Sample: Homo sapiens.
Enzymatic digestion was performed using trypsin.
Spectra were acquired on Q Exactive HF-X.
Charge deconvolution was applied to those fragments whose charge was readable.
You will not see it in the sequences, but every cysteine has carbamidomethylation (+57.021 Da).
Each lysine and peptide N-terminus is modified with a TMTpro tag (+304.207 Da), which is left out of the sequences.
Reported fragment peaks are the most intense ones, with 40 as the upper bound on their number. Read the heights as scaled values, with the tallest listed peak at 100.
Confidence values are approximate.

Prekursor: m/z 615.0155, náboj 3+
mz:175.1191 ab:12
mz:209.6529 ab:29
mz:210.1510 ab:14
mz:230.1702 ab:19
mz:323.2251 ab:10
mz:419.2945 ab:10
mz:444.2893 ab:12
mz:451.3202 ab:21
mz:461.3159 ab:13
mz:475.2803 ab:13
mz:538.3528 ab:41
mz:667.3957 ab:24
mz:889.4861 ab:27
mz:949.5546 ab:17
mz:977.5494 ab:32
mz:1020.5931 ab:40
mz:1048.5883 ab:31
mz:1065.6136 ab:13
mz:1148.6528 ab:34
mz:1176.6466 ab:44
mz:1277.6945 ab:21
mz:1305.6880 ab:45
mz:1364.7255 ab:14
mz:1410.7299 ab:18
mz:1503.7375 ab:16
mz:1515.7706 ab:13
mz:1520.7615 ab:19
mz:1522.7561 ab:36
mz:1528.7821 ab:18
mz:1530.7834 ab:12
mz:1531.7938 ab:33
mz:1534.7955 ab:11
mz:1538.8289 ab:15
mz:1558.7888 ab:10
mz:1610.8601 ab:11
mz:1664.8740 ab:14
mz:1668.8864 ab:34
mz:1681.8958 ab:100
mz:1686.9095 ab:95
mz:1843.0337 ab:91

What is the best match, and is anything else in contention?
RPYAGGAAQESK, 99%

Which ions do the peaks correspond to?
* 451.3202 = y(1)
* 461.3159 = b(1)
* 538.3528 = y(2)
* 667.3957 = y(3)
* 889.4861 = b(6)-NH3
* 949.5546 = a(7)
* 977.5494 = b(7)
* 1020.5931 = a(8)
* 1048.5883 = b(8)
* 1148.6528 = a(9)
* 1176.6466 = b(9)
* 1277.6945 = a(10)
* 1305.6880 = b(10)
* 1364.7255 = y(11)-H2O
* 1843.0337 = p

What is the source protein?
Isoform 2 of Very long-chain specific acyl-CoA dehydrogenase, mitochondrial (ACADVL, P49748-2), residues 38 to 49.

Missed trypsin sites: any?
No, none.

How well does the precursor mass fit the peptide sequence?
Referenced to the computed m/z of 615.0154, the error is +0.1 ppm.

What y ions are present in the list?
y1, y2 and y3.